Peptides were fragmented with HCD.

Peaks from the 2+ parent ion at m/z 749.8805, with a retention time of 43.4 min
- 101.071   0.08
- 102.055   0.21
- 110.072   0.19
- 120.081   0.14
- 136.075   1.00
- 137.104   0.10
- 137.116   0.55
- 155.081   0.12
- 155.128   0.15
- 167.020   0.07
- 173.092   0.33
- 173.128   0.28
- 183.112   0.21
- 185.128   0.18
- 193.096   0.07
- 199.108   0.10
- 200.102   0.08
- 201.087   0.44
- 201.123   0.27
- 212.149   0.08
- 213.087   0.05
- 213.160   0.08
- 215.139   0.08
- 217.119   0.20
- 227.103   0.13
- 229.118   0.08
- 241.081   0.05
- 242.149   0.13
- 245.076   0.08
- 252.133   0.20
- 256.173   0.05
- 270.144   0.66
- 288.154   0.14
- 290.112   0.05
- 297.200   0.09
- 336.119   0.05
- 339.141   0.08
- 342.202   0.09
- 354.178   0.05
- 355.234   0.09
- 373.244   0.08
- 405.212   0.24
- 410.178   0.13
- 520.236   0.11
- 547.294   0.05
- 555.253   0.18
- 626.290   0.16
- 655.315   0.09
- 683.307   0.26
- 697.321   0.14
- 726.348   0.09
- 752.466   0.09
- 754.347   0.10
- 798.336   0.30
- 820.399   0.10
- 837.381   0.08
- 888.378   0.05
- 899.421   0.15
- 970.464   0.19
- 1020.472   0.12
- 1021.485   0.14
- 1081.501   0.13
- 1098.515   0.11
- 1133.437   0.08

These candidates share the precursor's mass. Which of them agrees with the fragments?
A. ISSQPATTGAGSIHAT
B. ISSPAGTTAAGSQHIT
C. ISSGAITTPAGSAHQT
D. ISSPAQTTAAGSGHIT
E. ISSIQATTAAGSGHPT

Answer E: ISSIQATTAAGSGHPT. Series b and y, matched ions: 2 for A, 2 for B, 3 for C, 2 for D and 10 for E.

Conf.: 99%
Fragment assignments: 101.071: imm. Q; 102.055: y1-H2O; 110.072: imm. H; 173.128: a2; 183.112: b2-H2O; 199.108: y2-H2O; 200.102: int AAG; 201.123: b2; 217.119: y2; 270.144: b3-H2O; 288.154: b3; 339.141: int GSGH; 354.178: y3; 555.253: y6; 626.290: y7; 697.321: y8; 899.421: y10; 970.464: y11; 1081.501: y12-NH3; 1098.515: y12